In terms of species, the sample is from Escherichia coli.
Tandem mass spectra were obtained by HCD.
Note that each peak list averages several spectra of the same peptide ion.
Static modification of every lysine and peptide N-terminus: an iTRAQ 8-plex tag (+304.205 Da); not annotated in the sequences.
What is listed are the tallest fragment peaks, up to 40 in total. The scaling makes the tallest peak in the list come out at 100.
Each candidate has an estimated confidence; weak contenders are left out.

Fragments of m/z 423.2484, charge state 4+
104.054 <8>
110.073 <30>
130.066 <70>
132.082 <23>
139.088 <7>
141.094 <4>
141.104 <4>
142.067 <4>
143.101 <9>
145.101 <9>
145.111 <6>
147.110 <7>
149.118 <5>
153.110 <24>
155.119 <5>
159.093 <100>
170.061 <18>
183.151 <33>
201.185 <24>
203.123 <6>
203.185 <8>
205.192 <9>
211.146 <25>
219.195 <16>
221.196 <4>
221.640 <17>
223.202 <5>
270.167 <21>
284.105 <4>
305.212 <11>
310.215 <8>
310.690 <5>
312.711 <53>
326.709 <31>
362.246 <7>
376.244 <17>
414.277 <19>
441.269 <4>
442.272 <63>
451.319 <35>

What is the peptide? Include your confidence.
HPLVMGNWK - 0.99

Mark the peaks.
- 451.319: y1
- 442.272: b1
- 221.640: b1^2
- 270.167: b2^2
- 326.709: b3^2
- 376.244: b4^2
- 310.690: y2-17^2
- 414.277: a1
- 183.151: internal PL-28
- 211.146: internal PL
- 310.215: internal PLV
- 104.054: imm M
- 110.073: imm H
- 159.093: imm W
- 305.212: cleaved tag

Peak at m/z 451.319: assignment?
The peak at m/z 451.319 is y1: the last residue (K), charge 1+.

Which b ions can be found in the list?
b1, b2, b3 and b4.